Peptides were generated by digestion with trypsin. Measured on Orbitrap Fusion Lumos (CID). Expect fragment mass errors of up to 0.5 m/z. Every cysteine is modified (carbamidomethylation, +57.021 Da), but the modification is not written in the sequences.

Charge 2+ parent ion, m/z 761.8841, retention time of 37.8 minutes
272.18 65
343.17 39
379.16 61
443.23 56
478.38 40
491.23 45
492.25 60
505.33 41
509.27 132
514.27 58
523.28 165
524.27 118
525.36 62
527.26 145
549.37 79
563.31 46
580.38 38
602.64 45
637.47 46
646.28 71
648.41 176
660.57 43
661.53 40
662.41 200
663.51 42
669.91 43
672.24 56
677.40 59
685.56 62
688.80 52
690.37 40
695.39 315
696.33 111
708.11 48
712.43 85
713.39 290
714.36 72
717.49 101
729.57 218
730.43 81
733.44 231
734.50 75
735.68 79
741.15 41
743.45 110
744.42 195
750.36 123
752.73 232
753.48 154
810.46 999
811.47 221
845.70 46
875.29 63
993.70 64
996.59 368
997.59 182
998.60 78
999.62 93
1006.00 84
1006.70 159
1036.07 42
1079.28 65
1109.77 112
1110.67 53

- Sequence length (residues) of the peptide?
  14 residues in total.

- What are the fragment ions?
  810.46 [y7] | 996.59 [y8] | 695.39 [y6-18 or b7-18] | 713.39 [y6 or b7] | 752.73 [precursor-18^2] | 811.47 [y7 13C] | 997.59 [y8 13C] | 527.26 [b6] | 509.27 [b6-18] | 514.27 [y4] | 443.23 [y3] | 669.91 [y12^2] | 343.17 [b4]

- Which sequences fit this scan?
  SPGTALWPQAAHMR (99%)

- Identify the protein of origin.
  phosphoserine phosphatase (H641_04373, U1GFS6), residues 17 to 30 (other genes whose proteins hold it: 1).

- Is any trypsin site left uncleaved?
  None were missed.